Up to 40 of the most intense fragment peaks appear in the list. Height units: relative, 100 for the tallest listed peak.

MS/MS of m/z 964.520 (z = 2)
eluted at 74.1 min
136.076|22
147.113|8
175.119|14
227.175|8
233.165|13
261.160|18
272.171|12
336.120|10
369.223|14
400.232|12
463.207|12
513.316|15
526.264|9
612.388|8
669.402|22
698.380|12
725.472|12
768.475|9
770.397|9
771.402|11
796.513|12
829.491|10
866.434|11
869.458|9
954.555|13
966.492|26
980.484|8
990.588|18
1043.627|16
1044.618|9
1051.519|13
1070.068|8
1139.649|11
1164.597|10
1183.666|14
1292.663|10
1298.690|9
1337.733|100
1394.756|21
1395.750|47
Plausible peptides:
#1 LNYSLPTGQWVGVQLPR - confident, 99%
Modifications: none
Calculated monoisotopic mass: 1927.0316 Da
Bond coverage: 9 of 16
Protein: Tenascin (TNC, P24821)
Protein positions: 1017-1033
Precursor neutral mass: 1927.025 Da
Residues the ladder does not order: L1-L5, P6-T7, G8-Q9, Q14-L15
Labelled peaks:
136.076|22 [imm. Y]
147.113|8 [?]
175.119|14 [y1]
227.175|8 [?]
233.165|13 [?]
261.160|18 [?]
272.171|12 [y2]
336.120|10 [?]
369.223|14 [?]
400.232|12 [?]
463.207|12 [?]
513.316|15 [y4]
526.264|9 [?]
612.388|8 [y5]
669.402|22 [y6]
698.380|12 [?]
725.472|12 [?]
768.475|9 [y7]
770.397|9 [?]
771.402|11 [b7-18]
796.513|12 [?]
829.491|10 [?]
866.434|11 [?]
869.458|9 [?]
954.555|13 [y8]
966.492|26 [?]
980.484|8 [?]
990.588|18 [?]
1043.627|16 [?]
1044.618|9 [?]
1051.519|13 [?]
1070.068|8 [?]
1139.649|11 [y10]
1164.597|10 [?]
1183.666|14 [?]
1292.663|10 [?]
1298.690|9 [?]
1337.733|100 [y12]
1394.756|21 [?]
1395.750|47 [?]

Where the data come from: The sample under study is from Homo sapiens. Recorded for this sample: material: dermis (de-epithelialized skin); extract: 0.5 M sodium chloride (loosely bound ECM fraction). Protease for the digest: trypsin. Run on Q Exactive.